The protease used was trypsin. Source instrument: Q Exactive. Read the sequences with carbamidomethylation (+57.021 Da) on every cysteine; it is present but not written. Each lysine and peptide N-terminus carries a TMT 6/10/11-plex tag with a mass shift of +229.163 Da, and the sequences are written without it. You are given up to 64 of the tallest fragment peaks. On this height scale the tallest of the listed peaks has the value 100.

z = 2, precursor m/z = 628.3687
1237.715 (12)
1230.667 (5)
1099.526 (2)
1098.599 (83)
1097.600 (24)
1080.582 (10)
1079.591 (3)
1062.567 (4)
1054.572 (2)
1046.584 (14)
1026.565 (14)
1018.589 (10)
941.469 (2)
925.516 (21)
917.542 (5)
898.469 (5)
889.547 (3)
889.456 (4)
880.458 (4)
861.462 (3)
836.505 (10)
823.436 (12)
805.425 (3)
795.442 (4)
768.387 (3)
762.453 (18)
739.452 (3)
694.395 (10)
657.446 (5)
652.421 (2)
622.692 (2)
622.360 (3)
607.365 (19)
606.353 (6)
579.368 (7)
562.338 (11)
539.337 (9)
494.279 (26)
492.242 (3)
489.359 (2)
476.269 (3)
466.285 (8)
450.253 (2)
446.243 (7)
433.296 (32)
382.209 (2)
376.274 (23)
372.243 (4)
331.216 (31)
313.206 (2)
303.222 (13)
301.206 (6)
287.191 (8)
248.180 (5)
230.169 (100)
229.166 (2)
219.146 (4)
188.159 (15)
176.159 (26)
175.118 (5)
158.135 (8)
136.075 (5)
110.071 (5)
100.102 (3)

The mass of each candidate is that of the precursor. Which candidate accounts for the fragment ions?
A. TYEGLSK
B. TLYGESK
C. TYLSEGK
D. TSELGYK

C - TYLSEGK.

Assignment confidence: almost certain, 99%
What each peak is: tag ion 230.169, y2 433.296, b1 331.216, b2 494.279, y1 376.274, y6 925.516, b3 607.365, y5 762.453, a1 303.222, b5 823.436, y3 562.338, b4 694.395, a2 466.285, a3 579.368, imm. Y 136.075, a5 795.442, b6 880.458, b2-H2O 476.269, b5-H2O 805.425